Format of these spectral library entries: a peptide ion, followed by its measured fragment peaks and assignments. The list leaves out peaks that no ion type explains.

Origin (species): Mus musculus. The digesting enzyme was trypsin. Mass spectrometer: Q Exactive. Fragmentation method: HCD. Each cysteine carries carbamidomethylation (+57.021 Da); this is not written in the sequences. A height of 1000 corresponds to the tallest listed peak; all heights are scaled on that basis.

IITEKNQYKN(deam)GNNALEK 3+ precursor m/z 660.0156
  199.18 Th / 1000 (a2)
  860.41 Th / 446 (y8)
  876.44 Th / 299 (y15^2)
  258.15 Th / 270 (y2-18)
  227.18 Th / 252 (b2)
  745.39 Th / 219 (y7)
  276.16 Th / 219 (y2)
  147.11 Th / 213 (y1)
  243.11 Th / 154 (int NQ)
  988.51 Th / 154 (y9)
  389.24 Th / 140 (y3)
  843.39 Th / 133 (y8-17)
  203.10 Th / 125 (int TE-28)
  697.34 Th / 96 (y12^2)
  231.10 Th / 94 (int TE)
  574.32 Th / 92 (y5)
  761.39 Th / 90 (y13^2)
  1151.58 Th / 85 (y10)
  473.24 Th / 82 (int TEKN)
  867.93 Th / 69 (y15-17^2)
  215.14 Th / 67 (int IT)
  406.18 Th / 65 (int NQY)
  827.47 Th / 62 (b7)
  460.28 Th / 60 (y4)
  187.14 Th / 58 (int IT-28)
  359.19 Th / 57 (int TEK)
  1393.68 Th / 55 (y12)
  842.41 Th / 55 (y8-18)
  1262.62 Th / 54 (y11-17)
  817.40 Th / 50 (y14-17^2)
Confidence: 98%